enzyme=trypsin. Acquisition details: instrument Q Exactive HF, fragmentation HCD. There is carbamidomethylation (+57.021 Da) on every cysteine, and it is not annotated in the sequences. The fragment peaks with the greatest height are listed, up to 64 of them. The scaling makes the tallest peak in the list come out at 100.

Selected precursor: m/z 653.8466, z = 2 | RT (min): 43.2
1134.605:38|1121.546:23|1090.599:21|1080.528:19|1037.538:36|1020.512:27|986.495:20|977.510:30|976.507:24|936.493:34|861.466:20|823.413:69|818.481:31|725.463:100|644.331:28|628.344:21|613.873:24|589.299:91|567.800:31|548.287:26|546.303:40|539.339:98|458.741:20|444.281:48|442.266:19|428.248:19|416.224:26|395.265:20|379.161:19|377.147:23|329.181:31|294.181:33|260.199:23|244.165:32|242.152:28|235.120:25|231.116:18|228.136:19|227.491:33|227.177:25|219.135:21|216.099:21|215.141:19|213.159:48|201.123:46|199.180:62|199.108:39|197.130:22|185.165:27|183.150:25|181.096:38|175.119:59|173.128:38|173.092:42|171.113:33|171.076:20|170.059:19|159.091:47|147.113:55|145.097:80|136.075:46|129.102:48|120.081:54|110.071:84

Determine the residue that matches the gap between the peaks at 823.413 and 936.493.
The separation is 113.080, consistent with leucine or isoleucine (L/I) at residue mass 113.084.

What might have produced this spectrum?
  TAPTLPHPLCSL (prob. 99%)

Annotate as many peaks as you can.
219.135 → y2 +SL
379.161 → y3 +C
589.299 → y5 +PL
823.413 → y7 +PH
936.493 → y8 +L
1037.538 → y9 +T
1134.605 → y10 +P
567.800 → y10^2+
173.092 → b2 +TA
201.123 → y2-H2O
145.097 → a2
242.152 → a3
546.303 → internal PTLPH
110.071 → H immonium